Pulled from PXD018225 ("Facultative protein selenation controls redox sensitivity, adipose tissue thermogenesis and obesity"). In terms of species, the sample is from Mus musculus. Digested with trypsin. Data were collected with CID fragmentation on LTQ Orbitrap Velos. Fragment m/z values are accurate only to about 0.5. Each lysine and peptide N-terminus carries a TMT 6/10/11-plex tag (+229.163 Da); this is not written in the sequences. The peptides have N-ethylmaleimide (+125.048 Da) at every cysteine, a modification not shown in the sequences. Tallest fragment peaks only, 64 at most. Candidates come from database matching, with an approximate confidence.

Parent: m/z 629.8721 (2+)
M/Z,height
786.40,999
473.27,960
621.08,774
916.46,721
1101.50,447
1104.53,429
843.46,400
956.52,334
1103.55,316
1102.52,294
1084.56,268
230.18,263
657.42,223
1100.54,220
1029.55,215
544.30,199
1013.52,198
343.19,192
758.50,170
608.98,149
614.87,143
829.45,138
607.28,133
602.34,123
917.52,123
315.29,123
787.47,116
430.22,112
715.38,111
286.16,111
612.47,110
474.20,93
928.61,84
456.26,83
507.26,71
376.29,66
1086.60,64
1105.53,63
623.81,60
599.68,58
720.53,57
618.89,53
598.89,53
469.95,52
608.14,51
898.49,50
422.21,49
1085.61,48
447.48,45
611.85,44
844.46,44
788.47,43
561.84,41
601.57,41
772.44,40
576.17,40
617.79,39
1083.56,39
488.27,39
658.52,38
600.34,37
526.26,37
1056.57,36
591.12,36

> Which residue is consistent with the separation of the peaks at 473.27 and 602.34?
Gap 129.07: glutamate (E), residue mass 129.04.

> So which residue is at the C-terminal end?
Arginine, symbol R.

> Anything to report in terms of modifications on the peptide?
No, none.

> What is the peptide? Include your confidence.
#1 LSNLEGLGAR (0.99)

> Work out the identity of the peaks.
473.27 y_5; 602.34 y_6 +E; 715.38 y_7 +L; 829.45 y_8 +N; 916.46 y_9 +S; 343.19 b_1 +L; 430.22 b_2 +S; 544.30 b_3 +N; 657.42 b_4 +L; 786.40 b_5 +E; 843.46 b_6 +G; 956.52 b_7 +L; 1013.52 b_8 +G; 1084.56 b_9 +A; 286.16 y_3-NH3; 456.26 y_5-NH3; 898.49 y_9-H2O; 526.26 b_3-H2O; 315.29 a_1; 1056.57 a_9; 621.08 precursor-H2O(2+); 474.20 y_5 isotope; 658.52 b_4 isotope; 787.47 b_5 isotope; 844.46 b_6 isotope; 917.52 y_9 isotope; 1085.61 b_9 isotope